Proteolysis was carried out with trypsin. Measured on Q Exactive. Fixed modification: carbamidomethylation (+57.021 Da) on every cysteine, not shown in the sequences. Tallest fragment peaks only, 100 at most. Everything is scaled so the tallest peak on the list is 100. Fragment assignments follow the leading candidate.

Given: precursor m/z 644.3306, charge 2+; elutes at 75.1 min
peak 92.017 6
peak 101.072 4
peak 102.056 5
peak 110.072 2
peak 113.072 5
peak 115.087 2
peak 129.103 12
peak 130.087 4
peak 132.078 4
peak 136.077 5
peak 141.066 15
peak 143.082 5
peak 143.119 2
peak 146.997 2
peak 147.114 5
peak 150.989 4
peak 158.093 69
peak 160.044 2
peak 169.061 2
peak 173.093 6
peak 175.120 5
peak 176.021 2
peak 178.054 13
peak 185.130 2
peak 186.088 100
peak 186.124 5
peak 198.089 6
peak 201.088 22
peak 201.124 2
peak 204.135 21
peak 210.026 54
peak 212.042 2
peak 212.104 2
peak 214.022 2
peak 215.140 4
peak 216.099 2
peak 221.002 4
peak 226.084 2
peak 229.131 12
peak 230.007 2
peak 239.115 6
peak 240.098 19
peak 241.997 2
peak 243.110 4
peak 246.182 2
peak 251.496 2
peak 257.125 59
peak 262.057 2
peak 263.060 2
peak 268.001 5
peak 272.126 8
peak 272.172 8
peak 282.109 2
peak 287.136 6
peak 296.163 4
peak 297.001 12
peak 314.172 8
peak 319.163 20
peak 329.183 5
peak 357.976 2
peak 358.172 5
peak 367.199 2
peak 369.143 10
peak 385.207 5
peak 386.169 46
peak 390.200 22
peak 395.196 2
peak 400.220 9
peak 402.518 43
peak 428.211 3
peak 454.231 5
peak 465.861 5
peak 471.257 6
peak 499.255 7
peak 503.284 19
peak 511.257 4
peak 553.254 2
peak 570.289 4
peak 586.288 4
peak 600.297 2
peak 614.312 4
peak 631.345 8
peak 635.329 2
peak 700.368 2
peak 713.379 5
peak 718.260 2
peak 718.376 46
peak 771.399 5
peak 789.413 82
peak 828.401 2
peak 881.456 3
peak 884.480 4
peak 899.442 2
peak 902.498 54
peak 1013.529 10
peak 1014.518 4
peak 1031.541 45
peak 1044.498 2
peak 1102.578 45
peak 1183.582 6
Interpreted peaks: 147.114 = y1, 204.135 = y2, 319.163 = y3, 390.200 = y4, 503.284 = y5, 631.345 = y6, 718.376 = y7, 789.413 = y8, 902.498 = y9, 1031.541 = y10, 1102.578 = y11, 186.088 = b2, 257.125 = b3, 386.169 = b4, 499.255 = b5, 570.289 = b6, 129.103 = y1-H2O, 130.087 = y1-NH3, 186.124 = y2-H2O, 614.312 = y6-NH3, 700.368 = y7-H2O, 771.399 = y8-H2O, 884.480 = y9-H2O, 1013.529 = y10-H2O, 1014.518 = y10-NH3, 169.061 = b2-NH3, 239.115 = b3-H2O, 240.098 = b3-NH3, 369.143 = b4-NH3, 158.093 = a2, 229.131 = a3, 358.172 = a4, 471.257 = a5, 635.329 = p-H2O++, 115.087 = int. AA-CO, 143.082 = int. AA, 173.093 = int. AE-CO, 185.130 = int. IA, 198.089 = int. SQ-H2O, 201.088 = int. AE, 216.099 = int. SQ, 272.126 = int. AAE, 287.136 = int. ASQ, 296.163 = int. AEI-H2O, 314.172 = int. AEI, 329.183 = int. SQL, 385.207 = int. AAEI, 400.220 = int. IASQ, 101.072 = imm Q, 102.056 = imm E
Top candidate: NAAEIASQLADGK
Estimated confidence: 99%
Other contenders: -
PTMs: none; Formula: C53H90N16O21; Theoretical neutral mass: 1286.6466 Da; Error: +0.0 ppm; Bond coverage: 11 of 12; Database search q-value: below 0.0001; Measured neutral mass: 1286.647 Da